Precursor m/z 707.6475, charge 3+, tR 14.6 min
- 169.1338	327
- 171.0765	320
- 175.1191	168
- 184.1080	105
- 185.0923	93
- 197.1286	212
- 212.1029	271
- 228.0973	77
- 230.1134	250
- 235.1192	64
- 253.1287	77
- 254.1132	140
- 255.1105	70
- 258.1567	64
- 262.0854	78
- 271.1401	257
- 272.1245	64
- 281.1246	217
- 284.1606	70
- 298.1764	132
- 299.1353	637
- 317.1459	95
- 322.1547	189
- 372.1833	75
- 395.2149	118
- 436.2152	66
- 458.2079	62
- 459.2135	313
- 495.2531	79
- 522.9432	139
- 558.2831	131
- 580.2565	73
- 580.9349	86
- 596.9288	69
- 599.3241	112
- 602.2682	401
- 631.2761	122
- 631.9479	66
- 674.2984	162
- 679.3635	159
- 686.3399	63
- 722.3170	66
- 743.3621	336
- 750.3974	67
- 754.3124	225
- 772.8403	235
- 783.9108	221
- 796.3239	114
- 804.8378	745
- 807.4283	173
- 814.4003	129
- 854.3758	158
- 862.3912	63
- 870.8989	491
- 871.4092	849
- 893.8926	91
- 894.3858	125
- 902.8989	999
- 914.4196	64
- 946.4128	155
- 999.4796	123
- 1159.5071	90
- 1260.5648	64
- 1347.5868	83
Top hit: AGTSPVTC[Carbamidomethyl]STC[Carbamidomethyl]QGAGQVHM[Oxidation]R
How sure: confident, 99%
Elemental formula: C82H137N29O31S3
Mass error: +0.4 ppm
Share of listed intensity explained: 79%
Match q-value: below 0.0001
Source protein: Chaperone protein DnaJ (dnaJ, Q7N8Y3)
Organism: Photorhabdus laumondii
Measured neutral mass: 2119.921 Da
Marked peaks:
  902.8989 y16^2
  871.4092 y16-CH4SO^2 M+1
  804.8378 y14^2
  299.1353 b4-H2O
  870.8989 y16-CH4SO^2
  743.3621 y6
  169.1338 int. PV-CO
  459.2135 y3
  212.1029 b3-H2O
  230.1134 b3
  772.8403 y14-CH4SO^2
  754.3124 y13^2
  197.1286 int. PV
  322.1547 y2
  807.4283 y8-CH4SO
  175.1191 y1
  674.2984 y12^2
  679.3635 y6-CH4SO
  854.3758 y15^2
  946.4128 y17^2
  298.1764 int. PVT
  558.2831 y4
  814.4003 y7
  894.3858 y16-NH3^2
  999.4796 y9
  631.2761 y17^3
  395.2149 y3-CH4SO
  796.3239 y14-NH3^2
  317.1459 b4
  185.0923 int. SP
  893.8926 y16-H2O^2
  1159.5071 y10
  1347.5868 y12
  495.2531 b6-H2O
  262.0854 int. TC[Carbamidomethyl]
  372.1833 y6^2
  580.2565 y10^2
  284.1606 int. SPV
  750.3974 y7-CH4SO
  722.3170 y13-CH4SO^2
  436.2152 y8^2
  914.4196 y17-CH4SO^2
  1260.5648 y11
  258.1567 y2-CH4SO
  686.3399 y5
  458.2079 int. PVTC[Carbamidomethyl]

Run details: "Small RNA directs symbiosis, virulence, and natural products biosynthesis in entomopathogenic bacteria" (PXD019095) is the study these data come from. The sample was taken from Photorhabdus laumondii. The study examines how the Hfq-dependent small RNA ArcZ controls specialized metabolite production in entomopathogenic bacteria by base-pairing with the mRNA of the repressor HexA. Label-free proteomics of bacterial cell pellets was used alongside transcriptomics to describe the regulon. Proteins were proteolysed with trypsin. Run on Q Exactive.